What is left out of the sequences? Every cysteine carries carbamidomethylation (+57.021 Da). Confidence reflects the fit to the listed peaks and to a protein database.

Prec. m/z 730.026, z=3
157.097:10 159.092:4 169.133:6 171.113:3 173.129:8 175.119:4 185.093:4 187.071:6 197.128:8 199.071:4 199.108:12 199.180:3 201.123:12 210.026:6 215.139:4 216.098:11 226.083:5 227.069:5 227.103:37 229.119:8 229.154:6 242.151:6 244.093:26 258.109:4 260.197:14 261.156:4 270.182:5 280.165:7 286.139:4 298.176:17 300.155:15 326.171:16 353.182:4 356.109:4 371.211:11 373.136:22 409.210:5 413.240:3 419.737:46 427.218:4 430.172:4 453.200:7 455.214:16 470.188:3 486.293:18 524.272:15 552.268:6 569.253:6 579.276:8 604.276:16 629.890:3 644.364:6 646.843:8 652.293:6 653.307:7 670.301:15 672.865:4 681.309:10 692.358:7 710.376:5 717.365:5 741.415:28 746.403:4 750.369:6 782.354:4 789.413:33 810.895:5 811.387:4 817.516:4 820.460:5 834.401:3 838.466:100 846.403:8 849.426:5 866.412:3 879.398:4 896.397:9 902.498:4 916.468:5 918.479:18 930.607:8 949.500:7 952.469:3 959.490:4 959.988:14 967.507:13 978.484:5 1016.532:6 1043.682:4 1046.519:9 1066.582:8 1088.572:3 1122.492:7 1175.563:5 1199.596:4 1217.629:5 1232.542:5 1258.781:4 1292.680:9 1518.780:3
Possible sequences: {"NEEPVTPEPEVEPPSAPELK": "99%"}
Mods: none
Share of listed intensity explained: 65%
Bonds covered: 13 of 19
From protein: Thioredoxin domain-containing protein 5 (TXNDC5, Q8NBS9)
Residues: 169-188
Species: Homo sapiens
Peaks accounted for: 260.197 y2 +LK; 486.293 y4 +PE; 644.364 y6 +SA; 741.415 y7 +P; 371.211 y7^2; 838.466 y8 +P; 419.737 y8^2; 967.507 y9 +E; 1066.582 y10 +V; 1292.680 y12 +PE; 646.843 y12^2; 1518.780 y14 +PE; 244.093 b2 +NE; 373.136 b3 +E; 470.188 b4 +P; 569.253 b5 +V; 670.301 b6 +T; 896.397 b8 +PE; 1122.492 b10 +PE; 820.460 y8-H2O; 949.500 y9-H2O; 226.083 b2-H2O; 227.069 b2-NH3; 356.109 b3-NH3; 652.293 b6-H2O; 216.098 a2; 157.097 internal-PS-CO; 169.133 internal-PV-CO; 171.113 internal-TP-CO; 173.129 internal-VT-CO; 185.093 internal-PS; 197.128 internal-PV; 199.108 internal-TP; 201.123 internal-VT; 227.103 internal-EP; 229.119 internal-EV; 280.165 internal-PVT-H2O; 298.176 internal-PVT; 326.171 internal-EPV; 353.182 internal-PPSA; 427.218 internal-EPVT; 453.200 internal-PEPE; 455.214 internal-EEPV; 524.272 internal-PVTPE; 552.268 internal-PEPEV; 579.276 internal-PPSAPE; 681.309 internal-PEPEVE

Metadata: Derived from Homo sapiens. Fragmented by HCD.